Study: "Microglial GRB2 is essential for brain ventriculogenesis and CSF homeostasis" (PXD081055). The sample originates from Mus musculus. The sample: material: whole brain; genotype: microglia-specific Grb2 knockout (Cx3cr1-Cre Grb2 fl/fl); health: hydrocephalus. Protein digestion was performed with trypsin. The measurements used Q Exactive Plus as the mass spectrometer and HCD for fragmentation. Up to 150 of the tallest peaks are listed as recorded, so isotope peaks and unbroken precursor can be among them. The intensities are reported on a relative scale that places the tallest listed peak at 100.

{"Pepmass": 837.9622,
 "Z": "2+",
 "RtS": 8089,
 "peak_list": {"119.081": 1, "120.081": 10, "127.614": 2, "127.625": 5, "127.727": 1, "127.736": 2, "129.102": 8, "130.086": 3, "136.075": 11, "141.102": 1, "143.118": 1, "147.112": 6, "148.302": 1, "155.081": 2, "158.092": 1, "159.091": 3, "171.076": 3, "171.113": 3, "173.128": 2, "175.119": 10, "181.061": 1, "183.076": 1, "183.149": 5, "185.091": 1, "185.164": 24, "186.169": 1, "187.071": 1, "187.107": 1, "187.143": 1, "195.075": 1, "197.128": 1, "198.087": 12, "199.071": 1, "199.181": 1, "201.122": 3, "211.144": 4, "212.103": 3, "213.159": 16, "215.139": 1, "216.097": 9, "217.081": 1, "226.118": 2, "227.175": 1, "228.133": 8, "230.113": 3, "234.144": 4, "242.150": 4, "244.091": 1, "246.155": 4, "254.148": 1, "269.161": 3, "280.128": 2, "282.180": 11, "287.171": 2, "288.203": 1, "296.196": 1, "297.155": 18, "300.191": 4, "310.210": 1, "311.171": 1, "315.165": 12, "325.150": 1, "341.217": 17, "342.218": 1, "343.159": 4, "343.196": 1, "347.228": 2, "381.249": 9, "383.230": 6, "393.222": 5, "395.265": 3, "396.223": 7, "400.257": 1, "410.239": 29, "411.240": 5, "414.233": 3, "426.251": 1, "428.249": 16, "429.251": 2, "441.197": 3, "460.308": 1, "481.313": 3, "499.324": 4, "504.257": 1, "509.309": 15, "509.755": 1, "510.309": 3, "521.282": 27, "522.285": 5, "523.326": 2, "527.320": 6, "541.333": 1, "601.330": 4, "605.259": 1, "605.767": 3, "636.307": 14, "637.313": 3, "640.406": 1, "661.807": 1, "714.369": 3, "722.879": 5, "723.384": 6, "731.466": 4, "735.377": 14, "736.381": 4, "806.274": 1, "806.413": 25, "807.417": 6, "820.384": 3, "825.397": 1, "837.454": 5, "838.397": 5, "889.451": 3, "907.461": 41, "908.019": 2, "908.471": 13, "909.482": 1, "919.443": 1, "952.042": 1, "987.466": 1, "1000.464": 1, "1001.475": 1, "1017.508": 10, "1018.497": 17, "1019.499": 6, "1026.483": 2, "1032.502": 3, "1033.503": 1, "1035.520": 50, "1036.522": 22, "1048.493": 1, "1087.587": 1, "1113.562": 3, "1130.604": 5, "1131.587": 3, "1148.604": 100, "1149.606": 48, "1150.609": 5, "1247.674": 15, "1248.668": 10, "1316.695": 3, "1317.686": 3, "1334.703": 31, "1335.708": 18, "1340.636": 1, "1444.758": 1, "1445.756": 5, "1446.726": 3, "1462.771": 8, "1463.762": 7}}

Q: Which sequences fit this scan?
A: IVQSVIQTAVDQFAR
Match probability: 0.99

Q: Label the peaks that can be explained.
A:
y10	1148.60
y9	1035.52
y10 M+1	1149.61
y8	907.46
y12	1334.70
b4-H2O	410.24
y4	521.28
y7	806.41
a2	185.16
y9 M+1	1036.52
y12 M+1	1335.71
int(VQS-H2O)	297.16
b3	341.22
y9-NH3	1018.50
b4	428.25
b2	213.16
b5-H2O	509.31
y11	1247.67
y5	636.31
y6	735.38
y8 M+1	908.47
int(VQS)	315.17
int(QS-H2O)	198.09
int(SVI-H2O)	282.18
y1	175.12
imm. F	120.08
y9-H2O	1017.51
y11 M+1	1248.67
int(QS)	216.10
y13	1462.77
int(VQ)	228.13
y13 M+1	1463.76
y9-NH3 M+1	1019.50
y7 M+1	807.42
b5	527.32
y13-H2O^2 M+1	723.38
y3	393.22
y13-H2O^2	722.88
b4-H2O M+1	411.24
y4 M+1	522.29
y10 M+2	1150.61
int(IQ)	242.15
int(SVI)	300.19
y2	246.16
a5	499.32
int(VDQ)	343.16
y6 M+1	736.38
y10-NH3	1131.59
int(VQSV)	414.23
int(AV)	171.11
y12-NH3	1317.69
y8-H2O	889.45
int(QT)	230.11
y5 M+1	637.31
b5-H2O M+1	510.31
int(QT-H2O)	212.10
y12-H2O	1316.70
b4 M+1	429.25
b3 M+1	342.22
b6	640.41
y8 M+2	909.48
int(SV)	187.11
a4	400.26
y4-NH3	504.26
int(DQ)	244.09
a2 M+1	186.17
y9-NH3^2	509.76
int(IQT)	343.20
int(AV-CO)	143.12
y1-NH3	158.09
y13-H2O	1444.76

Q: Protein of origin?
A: A-kinase anchor protein 12 (Akap12, Q9WTQ5), residues 1509 to 1523.

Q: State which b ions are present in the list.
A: b2, b3, b4, b5 and b6.

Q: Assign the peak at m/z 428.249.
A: The ion observed at m/z 428.249 is b4. It represents the first 4 residues (IVQS), charge 1+.

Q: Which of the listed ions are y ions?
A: y1, y2, y3, y4, y5, y6, y7, y8, y9, y10, y11, y12 and y13.